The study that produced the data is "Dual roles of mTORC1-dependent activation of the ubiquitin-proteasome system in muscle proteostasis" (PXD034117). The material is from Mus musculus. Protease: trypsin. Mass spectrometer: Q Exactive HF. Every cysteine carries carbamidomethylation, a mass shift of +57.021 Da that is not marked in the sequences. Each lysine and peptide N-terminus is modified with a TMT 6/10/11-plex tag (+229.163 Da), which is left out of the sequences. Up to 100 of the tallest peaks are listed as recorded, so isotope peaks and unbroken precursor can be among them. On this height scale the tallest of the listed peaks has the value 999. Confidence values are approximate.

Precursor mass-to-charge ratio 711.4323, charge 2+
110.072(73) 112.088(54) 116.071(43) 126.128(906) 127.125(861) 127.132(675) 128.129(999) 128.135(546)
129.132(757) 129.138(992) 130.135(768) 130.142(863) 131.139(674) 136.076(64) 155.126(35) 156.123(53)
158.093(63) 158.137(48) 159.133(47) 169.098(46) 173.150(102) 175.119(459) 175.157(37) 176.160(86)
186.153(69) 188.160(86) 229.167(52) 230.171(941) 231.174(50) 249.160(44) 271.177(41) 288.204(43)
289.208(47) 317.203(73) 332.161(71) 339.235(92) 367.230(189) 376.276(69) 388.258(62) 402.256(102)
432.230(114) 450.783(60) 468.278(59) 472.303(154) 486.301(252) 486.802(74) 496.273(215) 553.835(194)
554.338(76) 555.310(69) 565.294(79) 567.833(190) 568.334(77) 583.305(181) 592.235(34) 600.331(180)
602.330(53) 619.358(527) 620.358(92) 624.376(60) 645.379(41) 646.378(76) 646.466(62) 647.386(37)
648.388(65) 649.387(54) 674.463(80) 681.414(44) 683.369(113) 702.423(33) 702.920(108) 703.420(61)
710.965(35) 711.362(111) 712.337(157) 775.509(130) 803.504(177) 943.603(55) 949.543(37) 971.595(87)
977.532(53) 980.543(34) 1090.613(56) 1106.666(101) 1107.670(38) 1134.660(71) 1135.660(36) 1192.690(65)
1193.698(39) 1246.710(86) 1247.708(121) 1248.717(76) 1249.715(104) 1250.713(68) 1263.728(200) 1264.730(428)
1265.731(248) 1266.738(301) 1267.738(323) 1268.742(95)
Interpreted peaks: 175.119 (y1 +R), 288.204 (y2 +I), 619.358 (y5 +PAY), 317.203 (b1 +S), 674.463 (b2 +K), 803.504 (b3 +E), 450.783 (b4++ +P), 971.595 (b5 +A), 486.301 (b5++), 1134.660 (b6 +Y), 567.833 (b6++), 624.376 (b7++ +I), 158.093 (y1-NH3), 271.177 (y2-NH3), 602.330 (y5-NH3), 289.208 (a1), 646.466 (a2), 775.509 (a3), 943.603 (a5), 1106.666 (a6), 702.423 (parent-H2O++), 702.920 (parent-NH3++), 332.161 (internal-PAY), 112.088 (immonium R-NH3), 136.076 (immonium Y), 230.171 (intact tag), 126.128 (reporter ion), 127.125 (reporter ion), 127.132 (reporter ion), 128.129 (reporter ion), 128.135 (reporter ion), 129.132 (reporter ion), 129.138 (reporter ion), 130.135 (reporter ion), 130.142 (reporter ion), 131.139 (reporter ion), 231.174 (intact tag M+1), 486.802 (b5++ M+1), 568.334 (b6++ M+1), 620.358 (y5 M+1), 703.420 (parent-NH3++ M+1), 1107.670 (a6 M+1), 1135.660 (b6 M+1)
Best hit: SKEPAYIR (secure, 99%)
Mods: only the fixed ones | Elemental formula: C59[13C]8H110N14[15N]2O17 | Monoisotopic mass: 1420.8444 Da | Precursor mass error: +4.0 ppm | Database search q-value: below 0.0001 | Protein: Unconventional myosin-Ic (Myo1c, Q9WTI7) | Measured neutral mass: 1420.850 Da